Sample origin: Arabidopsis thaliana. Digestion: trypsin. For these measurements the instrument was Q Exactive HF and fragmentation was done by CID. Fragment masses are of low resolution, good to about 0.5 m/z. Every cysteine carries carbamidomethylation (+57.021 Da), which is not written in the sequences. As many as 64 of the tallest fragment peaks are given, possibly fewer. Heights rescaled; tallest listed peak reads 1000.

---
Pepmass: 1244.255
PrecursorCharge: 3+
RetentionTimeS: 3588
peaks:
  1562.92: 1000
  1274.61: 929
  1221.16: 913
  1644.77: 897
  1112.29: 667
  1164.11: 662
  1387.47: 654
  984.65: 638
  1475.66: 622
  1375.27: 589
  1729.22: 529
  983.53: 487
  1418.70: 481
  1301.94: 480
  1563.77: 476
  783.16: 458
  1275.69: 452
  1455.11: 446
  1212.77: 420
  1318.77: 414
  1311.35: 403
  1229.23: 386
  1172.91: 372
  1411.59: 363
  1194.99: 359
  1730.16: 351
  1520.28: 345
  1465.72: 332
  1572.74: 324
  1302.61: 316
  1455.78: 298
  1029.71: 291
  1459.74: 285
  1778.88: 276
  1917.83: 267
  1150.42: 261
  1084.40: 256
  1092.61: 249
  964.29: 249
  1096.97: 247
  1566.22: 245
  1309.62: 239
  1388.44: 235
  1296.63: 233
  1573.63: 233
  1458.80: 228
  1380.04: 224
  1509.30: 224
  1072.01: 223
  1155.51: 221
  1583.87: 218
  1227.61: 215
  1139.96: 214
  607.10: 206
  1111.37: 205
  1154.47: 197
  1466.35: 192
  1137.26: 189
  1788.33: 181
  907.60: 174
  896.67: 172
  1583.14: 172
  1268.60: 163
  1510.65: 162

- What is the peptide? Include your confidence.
  CLGLYSESGQYSSDQIEKLNALYQSLSEQYTR, probability 99%

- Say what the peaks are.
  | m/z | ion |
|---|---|
| 607.10 | b(5) |
| 783.16 | y(6) |
| 907.60 | y(15)²⁺ |
| 983.53 | y(8) |
| 1092.61 | y(18)²⁺ |
| 1111.37 | y(9) |
| 1137.26 | b(20)²⁺ |
| 1150.42 | y(19)²⁺ |
| 1172.91 | b(21)²⁺ |
| 1229.23 | b(22)²⁺ |
| 1274.61 | y(10) |
| 1275.69 | y(10) 13C |
| 1309.62 | y(22)-H2O²⁺ |
| 1318.77 | y(22)²⁺ |
| 1387.47 | y(11) |
| 1388.44 | y(11) 13C |
| 1411.59 | y(24)²⁺ |
| 1455.11 | y(25)²⁺ |
| 1458.80 | y(12) |
| 1465.72 | b(26)-H2O²⁺ |
| 1509.30 | b(27)-H2O²⁺ |
| 1510.65 | y(26)-NH3²⁺ or y(26)-H2O²⁺ |
| 1562.92 | y(27)²⁺ |
| 1572.74 | y(13) |
| 1573.63 | y(13) 13C |
| 1583.14 | b(28)²⁺ |
| 1729.22 | y(30)²⁺ |
| 1778.88 | b(31)²⁺ |
| 1917.83 | b(17) |

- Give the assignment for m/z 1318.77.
  Peak at m/z 1318.77, assigned y(22)²⁺: the last 22 residues (YSSDQIEKLNALYQSLSEQYTR), charge 2+.

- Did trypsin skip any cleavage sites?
  1 missed, following K18.